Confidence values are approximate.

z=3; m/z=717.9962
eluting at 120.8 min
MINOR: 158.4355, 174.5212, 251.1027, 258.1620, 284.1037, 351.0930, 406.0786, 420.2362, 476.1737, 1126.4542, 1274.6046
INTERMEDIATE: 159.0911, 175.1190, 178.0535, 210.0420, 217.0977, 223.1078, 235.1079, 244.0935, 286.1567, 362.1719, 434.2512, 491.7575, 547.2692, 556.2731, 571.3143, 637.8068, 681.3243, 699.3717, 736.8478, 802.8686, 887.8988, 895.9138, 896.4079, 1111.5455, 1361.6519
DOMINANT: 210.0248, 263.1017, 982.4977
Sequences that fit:
1) FDVWNESYEPWQHMKR | 99%
PTMs: none
Chemical formula: C99H134N26O27S
Theoretical neutral mass: 2150.9632 Da
Mass error: +1.6 ppm
Intensity explained: 71%
Cleavages seen: 11 of 15
Fragment assignments: W immonium = 159.0911 | y1 = 175.1190 | int. SY-CO = 223.1078 | a2 = 235.1079 | int. NE = 244.0935 | int. SY = 251.1027 | b2 = 263.1017 | y4++ = 286.1567 | b3 = 362.1719 | y3 = 434.2512 | y7++ = 491.7575 | y8-H2O++ = 547.2692 | y8++ = 556.2731 | y4 = 571.3143 | y9++ = 637.8068 | y10++ = 681.3243 | y5 = 699.3717 | y11-H2O++ = 736.8478 | y12++ = 802.8686 | y13++ = 895.9138 | y13++ iso1 = 896.4079 | y7 = 982.4977 | y8 = 1111.5455 | y9 = 1274.6046 | y10 = 1361.6519

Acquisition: The study's record names Leishmania tarentolae and Trypanosoma cruzi cruzi. Proteolytic enzyme: trypsin. The mass spectrometer used for acquisition was Q Exactive.